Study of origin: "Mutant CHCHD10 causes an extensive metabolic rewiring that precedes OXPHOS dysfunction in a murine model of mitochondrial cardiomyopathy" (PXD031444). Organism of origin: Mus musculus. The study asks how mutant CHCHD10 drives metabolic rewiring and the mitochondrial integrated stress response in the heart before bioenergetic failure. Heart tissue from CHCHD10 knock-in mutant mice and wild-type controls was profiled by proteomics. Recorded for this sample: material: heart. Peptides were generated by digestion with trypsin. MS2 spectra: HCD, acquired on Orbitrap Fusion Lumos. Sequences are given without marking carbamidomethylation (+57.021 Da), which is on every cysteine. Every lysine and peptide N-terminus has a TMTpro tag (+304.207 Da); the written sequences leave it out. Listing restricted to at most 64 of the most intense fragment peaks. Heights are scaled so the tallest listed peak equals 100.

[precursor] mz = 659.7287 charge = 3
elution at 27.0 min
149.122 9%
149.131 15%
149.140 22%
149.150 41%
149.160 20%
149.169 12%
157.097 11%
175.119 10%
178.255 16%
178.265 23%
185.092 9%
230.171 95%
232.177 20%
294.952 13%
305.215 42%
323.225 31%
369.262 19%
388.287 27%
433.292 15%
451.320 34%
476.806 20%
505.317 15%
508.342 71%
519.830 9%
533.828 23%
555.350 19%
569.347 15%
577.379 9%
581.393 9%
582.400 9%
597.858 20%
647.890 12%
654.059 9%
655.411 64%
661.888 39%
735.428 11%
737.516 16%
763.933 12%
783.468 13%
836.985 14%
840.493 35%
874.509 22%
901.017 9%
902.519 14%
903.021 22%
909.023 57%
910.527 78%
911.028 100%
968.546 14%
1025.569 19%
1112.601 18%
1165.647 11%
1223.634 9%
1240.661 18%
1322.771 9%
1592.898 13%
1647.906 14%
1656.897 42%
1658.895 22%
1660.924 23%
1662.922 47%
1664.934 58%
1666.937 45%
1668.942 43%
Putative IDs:
#1 KQSGGAGQFGK, probability 0.99
Molecular formula: C69[13C]21H148N18[15N]6O24
Theoretical neutral mass: 1976.1625 Da
Mass error: +0.9 ppm
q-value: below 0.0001
Protein match: Elongation factor G, mitochondrial (Gfm1, Q8K0D5)
Location: 541-551
Taxon: Mus musculus
Precursor neutral mass: 1976.164 Da
Labelled peaks:
149.122 9% [?]
149.131 15% [?]
149.140 22% [?]
149.150 41% [?]
149.160 20% [?]
149.169 12% [?]
157.097 11% [?]
175.119 10% [?]
178.255 16% [?]
178.265 23% [?]
185.092 9% [?]
230.171 95% [?]
232.177 20% [?]
294.952 13% [?]
305.215 42% [cleaved tag]
323.225 31% [?]
369.262 19% [b1²⁺]
388.287 27% [?]
433.292 15% [b2²⁺]
451.320 34% [y1]
476.806 20% [b3²⁺]
505.317 15% [b4²⁺]
508.342 71% [y2]
519.830 9% [?]
533.828 23% [b5²⁺]
555.350 19% [?]
569.347 15% [b6²⁺]
577.379 9% [?]
581.393 9% [?]
582.400 9% [?]
597.858 20% [b7²⁺]
647.890 12% [?]
654.059 9% [parent-NH3³⁺]
655.411 64% [y3]
661.888 39% [b8²⁺]
735.428 11% [b9²⁺]
737.516 16% [b1]
763.933 12% [b10²⁺]
783.468 13% [y4]
836.985 14% [?]
840.493 35% [y5]
874.509 22% [?]
901.017 9% [?]
902.519 14% [?]
903.021 22% [?]
909.023 57% [?]
910.527 78% [?]
911.028 100% [?]
968.546 14% [y7]
1025.569 19% [y8]
1112.601 18% [y9]
1165.647 11% [?]
1223.634 9% [y10-NH3]
1240.661 18% [y10]
1322.771 9% [b8]
1592.898 13% [?]
1647.906 14% [?]
1656.897 42% [?]
1658.895 22% [?]
1660.924 23% [?]
1662.922 47% [?]
1664.934 58% [?]
1666.937 45% [?]
1668.942 43% [?]